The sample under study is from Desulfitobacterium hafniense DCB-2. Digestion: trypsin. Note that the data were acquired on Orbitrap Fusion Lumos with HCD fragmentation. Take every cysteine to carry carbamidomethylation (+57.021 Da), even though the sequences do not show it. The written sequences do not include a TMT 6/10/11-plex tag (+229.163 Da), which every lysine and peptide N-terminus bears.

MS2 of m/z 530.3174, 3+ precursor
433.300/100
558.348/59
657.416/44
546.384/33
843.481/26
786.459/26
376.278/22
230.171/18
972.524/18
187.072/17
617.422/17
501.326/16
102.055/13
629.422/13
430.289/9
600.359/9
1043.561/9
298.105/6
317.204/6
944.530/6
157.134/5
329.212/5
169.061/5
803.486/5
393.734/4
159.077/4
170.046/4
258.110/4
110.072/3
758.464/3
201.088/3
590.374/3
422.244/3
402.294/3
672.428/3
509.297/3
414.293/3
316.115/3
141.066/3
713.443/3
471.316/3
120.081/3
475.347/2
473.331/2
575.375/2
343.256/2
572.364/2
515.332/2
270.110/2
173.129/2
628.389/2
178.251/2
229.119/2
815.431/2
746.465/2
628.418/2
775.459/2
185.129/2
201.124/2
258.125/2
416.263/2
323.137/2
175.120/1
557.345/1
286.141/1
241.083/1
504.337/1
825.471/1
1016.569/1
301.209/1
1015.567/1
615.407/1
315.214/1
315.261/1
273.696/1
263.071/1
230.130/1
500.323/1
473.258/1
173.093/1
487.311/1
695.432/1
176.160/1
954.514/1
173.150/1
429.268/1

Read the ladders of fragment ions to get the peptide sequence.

The precursor ion (m/z 530.3174, charge 3+) has a neutral mass of 1587.930 Da.

We read the y series from the C-terminus, starting from water plus a proton (19.018):
y1 376.278: +357.260 = K(+229.16)
y2 433.300: +57.022 = G
y3 546.384: +113.084 = L/I
y4 617.422: +71.038 = A
y5 746.465: +129.043 = E
y6 803.486: +57.021 = G
From the last y ion to the intact peptide (MH+): 785.45 = a gap that this step does not resolve

b ions, from the N-terminus, starting at a proton (1.007):
b1 317.204: +316.197 = S with the terminal +229.16
b2 430.289: +113.085 = L/I
b3 501.326: +71.037 = A
b4 558.348: +57.022 = G
b5 657.416: +99.068 = V
b6 786.459: +129.043 = E
b7 843.481: +57.022 = G
b8 972.524: +129.043 = E
b9 1043.561: +71.037 = A
What is left from the last b ion to MH+ less water: 527.37 = a gap that this step does not resolve

The matching sequence is SLAGVEGEALGK, which has a calculated mass of 1587.924 Da. The ladders do not distinguish L from I.

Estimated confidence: 99%
Matched peaks:
376.278  y1
433.300  y2
546.384  y3
273.696  y3++
617.422  y4
746.465  y5
803.486  y6
317.204  b1
430.289  b2
501.326  b3
558.348  b4
657.416  b5
786.459  b6
843.481  b7
972.524  b8
1043.561  b9
393.734  y6-NH3++
825.471  b7-H2O
954.514  b8-H2O
402.294  a2
473.331  a3
629.422  a5
758.464  a6
944.530  a8
1015.567  a9
157.134  internal-LA-CO
159.077  internal-EG-CO
169.061  internal-EG-H2O
173.093  internal-EA-CO
185.129  internal-LA
187.072  internal-EG
201.088  internal-EA
201.124  internal-VE-CO
229.119  internal-VE
258.110  internal-GEA
286.141  internal-GVE
298.105  internal-EGE-H2O
316.115  internal-EGE
102.055  imm. E
230.171  tag ion
1016.569  a9 13C